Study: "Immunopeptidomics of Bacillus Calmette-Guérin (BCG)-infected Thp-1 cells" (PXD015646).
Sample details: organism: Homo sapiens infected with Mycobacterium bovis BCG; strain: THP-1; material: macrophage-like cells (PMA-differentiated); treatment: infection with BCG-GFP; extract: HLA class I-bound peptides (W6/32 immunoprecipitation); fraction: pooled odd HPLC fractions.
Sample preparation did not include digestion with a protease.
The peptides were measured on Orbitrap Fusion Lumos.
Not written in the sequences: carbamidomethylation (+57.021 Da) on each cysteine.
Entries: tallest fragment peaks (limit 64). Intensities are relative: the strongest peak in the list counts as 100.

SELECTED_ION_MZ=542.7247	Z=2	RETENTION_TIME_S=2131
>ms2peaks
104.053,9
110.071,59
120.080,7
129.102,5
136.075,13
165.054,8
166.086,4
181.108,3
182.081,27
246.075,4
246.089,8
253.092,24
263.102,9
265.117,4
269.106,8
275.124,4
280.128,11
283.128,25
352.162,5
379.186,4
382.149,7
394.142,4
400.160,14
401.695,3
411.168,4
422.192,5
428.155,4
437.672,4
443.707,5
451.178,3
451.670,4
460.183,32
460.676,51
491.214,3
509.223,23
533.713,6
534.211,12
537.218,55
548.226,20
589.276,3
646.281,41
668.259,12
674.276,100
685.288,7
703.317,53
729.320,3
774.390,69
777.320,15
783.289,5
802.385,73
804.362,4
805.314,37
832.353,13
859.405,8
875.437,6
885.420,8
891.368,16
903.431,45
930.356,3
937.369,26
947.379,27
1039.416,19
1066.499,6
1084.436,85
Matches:
  HDFHHMNF - high
Calculated mass: 1083.4345 Da; Explained intensity: 57%; Backbone bonds with an ion: 7 of 7; Order not shown by the fragments: none
Marked peaks: 166.09 (y1), 280.13 (y2), 411.17 (y3), 548.23 (y4), 685.29 (y5), 832.35 (y6), 947.38 (y7), 253.09 (b2), 400.16 (b3), 537.22 (b4), 674.28 (b5), 805.31 (b6), 460.18 (b7^2+), 263.10 (y2-NH3), 394.14 (y3-NH3), 668.26 (y5-NH3), 930.36 (y7-NH3), 382.15 (b3-H2O), 451.18 (b7-H2O^2+), 451.67 (b7-NH3^2+), 509.22 (a4), 646.28 (a5), 777.32 (a6), 533.71 (precursor-H2O^2+), 534.21 (precursor-NH3^2+), 1084.44 (precursor), 246.09 (MN internal), 269.11 (HM internal), 275.12 (HH internal), 422.19 (FHH internal), 104.05 (immonium M), 110.07 (immonium H), 120.08 (immonium F)